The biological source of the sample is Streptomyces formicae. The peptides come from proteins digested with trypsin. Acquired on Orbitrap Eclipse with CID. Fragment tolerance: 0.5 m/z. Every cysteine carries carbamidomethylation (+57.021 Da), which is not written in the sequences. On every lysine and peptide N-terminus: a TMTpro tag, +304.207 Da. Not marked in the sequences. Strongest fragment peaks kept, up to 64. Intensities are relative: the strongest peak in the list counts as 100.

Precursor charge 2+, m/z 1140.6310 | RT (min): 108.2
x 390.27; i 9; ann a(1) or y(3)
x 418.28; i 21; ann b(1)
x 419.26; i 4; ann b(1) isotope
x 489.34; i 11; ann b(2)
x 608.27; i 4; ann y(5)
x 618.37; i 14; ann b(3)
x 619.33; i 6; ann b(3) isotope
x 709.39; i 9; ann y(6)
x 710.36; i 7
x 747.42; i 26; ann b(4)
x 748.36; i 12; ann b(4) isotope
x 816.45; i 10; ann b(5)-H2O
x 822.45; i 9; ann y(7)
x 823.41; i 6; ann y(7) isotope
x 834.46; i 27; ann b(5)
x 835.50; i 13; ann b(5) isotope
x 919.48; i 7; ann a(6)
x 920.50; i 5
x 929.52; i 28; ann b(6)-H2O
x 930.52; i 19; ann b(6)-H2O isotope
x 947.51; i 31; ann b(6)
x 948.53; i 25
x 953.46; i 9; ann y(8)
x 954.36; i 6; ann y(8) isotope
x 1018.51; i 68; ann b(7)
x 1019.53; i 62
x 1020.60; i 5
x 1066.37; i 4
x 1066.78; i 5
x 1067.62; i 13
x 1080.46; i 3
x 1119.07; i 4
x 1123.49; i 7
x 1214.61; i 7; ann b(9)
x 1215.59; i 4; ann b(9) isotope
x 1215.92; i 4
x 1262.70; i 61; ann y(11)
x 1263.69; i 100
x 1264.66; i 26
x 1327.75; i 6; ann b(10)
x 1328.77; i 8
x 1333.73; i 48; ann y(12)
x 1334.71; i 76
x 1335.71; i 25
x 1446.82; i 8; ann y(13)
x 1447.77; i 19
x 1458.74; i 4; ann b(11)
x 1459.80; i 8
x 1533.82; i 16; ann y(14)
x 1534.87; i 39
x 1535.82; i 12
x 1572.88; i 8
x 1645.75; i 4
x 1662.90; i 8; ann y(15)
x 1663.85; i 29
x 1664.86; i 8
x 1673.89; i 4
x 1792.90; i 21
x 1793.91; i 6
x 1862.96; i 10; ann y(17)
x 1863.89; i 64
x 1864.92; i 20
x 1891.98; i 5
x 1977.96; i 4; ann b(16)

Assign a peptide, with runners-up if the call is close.
#1 IAEESIAPVLMLTAFSQR, 99%